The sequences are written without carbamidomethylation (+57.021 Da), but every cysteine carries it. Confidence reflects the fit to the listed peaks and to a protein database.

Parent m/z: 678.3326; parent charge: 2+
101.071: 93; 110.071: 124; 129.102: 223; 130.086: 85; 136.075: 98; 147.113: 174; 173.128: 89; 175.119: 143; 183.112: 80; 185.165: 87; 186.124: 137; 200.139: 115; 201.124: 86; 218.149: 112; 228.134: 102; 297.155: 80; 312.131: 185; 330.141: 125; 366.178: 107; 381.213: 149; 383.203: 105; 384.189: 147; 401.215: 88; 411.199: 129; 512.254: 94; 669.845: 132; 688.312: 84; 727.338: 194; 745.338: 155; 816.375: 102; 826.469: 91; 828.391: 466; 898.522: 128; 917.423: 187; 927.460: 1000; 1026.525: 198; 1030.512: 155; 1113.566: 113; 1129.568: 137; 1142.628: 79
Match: AGNSVVTSQMYAK
Match probability: 0.99
Chemical formula: C57H94N16O20S; Error: -3.3 ppm; Bond coverage: 9 of 12; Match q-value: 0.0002
Fragment ions: 101.07 (a2+), 129.10 (y1-H2O+), 130.09 (y1-NH3+), 136.08 (immonium Y), 147.11 (y1+), 200.14 (y2-H2O+), 201.12 (y2-NH3+), 218.15 (y2+), 312.13 (b4-H2O+), 330.14 (b4+), 381.21 (y3+), 411.20 (b5-H2O+), 512.25 (y4+), 727.34 (y6+), 828.39 (y7+), 927.46 (y8+), 1026.53 (y9+), 1113.57 (y10+)

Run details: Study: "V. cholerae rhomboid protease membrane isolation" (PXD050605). Sampled organism(s): Vibrio cholerae O1 biovar El Tor str. N16961. Cells lysed by French Press, membranes pelleted by ultracentrifugation, SDS-PAGE gel cut into 10 bands, in-gel trypsin digestion, nanoLC-MS/MS on Orbitrap Fusion Lumos, data-dependent acquisition. Conditions of this sample: strain: N16961; material: membrane fraction; fraction: gel band 10. The proteins were cleaved with trypsin. Run on Orbitrap Fusion Lumos.